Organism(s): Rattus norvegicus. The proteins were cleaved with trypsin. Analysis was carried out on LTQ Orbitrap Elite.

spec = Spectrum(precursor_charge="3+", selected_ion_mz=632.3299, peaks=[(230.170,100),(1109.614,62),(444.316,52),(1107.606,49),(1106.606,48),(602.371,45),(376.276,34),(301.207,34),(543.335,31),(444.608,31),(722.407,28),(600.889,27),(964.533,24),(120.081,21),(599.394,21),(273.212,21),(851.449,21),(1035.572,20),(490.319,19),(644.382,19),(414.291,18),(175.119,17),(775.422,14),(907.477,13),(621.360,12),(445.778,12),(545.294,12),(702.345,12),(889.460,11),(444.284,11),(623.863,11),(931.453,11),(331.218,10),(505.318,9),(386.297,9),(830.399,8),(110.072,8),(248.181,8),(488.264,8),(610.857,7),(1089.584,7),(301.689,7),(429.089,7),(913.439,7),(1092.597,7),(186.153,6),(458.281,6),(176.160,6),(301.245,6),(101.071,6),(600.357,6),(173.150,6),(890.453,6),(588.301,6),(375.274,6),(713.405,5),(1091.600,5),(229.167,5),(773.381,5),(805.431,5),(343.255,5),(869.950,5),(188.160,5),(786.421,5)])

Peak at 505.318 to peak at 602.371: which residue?
Here the gap is 97.053, a match for proline (P) with its residue mass of 97.053.

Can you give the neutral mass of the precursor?
Result 1893.968 Da; calc: (m/z − 1.00728) × 3.

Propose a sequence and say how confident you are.
[TMT6plex]-TPC[Carbamidomethyl]NAGTFSQPEK[TMT6plex] - 99%

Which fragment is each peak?
376.276 [y1]; 505.318 [y2]; 602.371 [y3]; 301.689 [y3 2+]; 964.533 [y6]; 331.218 [b1]; 588.301 [b3]; 702.345 [b4]; 773.381 [b5]; 830.399 [b6]; 931.453 [b7]; 713.405 [y4-NH3]; 913.439 [b7-H2O]; 101.071 [immonium Q]; 120.081 [immonium F]; 230.170 [tag ion]

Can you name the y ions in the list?
y1, y2, y3 and y6.